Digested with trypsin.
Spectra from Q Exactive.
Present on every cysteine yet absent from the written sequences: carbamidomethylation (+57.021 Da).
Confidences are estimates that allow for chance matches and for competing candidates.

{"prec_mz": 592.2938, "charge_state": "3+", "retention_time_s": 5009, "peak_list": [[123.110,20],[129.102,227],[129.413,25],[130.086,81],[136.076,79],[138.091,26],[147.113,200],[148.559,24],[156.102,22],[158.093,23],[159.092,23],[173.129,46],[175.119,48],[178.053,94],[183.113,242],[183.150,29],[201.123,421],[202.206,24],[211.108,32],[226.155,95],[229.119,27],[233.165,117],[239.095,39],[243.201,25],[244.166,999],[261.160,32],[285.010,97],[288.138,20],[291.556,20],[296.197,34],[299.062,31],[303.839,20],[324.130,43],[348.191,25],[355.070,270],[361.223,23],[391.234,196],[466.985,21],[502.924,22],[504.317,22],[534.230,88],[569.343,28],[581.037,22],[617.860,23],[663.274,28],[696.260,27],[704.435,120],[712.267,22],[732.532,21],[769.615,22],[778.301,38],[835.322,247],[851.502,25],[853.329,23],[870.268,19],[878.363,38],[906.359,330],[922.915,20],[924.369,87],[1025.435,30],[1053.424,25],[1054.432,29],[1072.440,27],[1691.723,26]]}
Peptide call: EVGEHEDGAFLSLFPK (almost certain, 99%)
Chemical formula: C81H119N19O26; Calculated mass: 1773.8574 Da; Intensity explained: 68%; Backbone bonds with an ion: 8 of 15; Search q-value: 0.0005; Residues whose order the peaks leave open: E1-V2, G3-G8, L11-S12
Assignments: 129.102 (y1-H2O) | 130.086 (y1-NH3) | 147.113 (y1) | 201.123 (a2) | 211.108 (b2-H2O) | 226.155 (y2-H2O) | 229.119 (b2) | 233.165 (internal FL-CO) | 244.166 (y2) | 261.160 (internal FL) | 324.130 (internal GEH) | 348.191 (internal FLS) | 391.234 (y3) | 504.317 (y4) | 534.230 (b5-H2O) | 663.274 (b6-H2O) | 704.435 (y6) | 778.301 (b7-H2O) | 835.322 (b8-H2O) | 851.502 (y7) | 853.329 (b8) | 906.359 (b9-H2O) | 924.369 (b9) | 1053.424 (b10-H2O) | 1054.432 (b10-H2O iso1)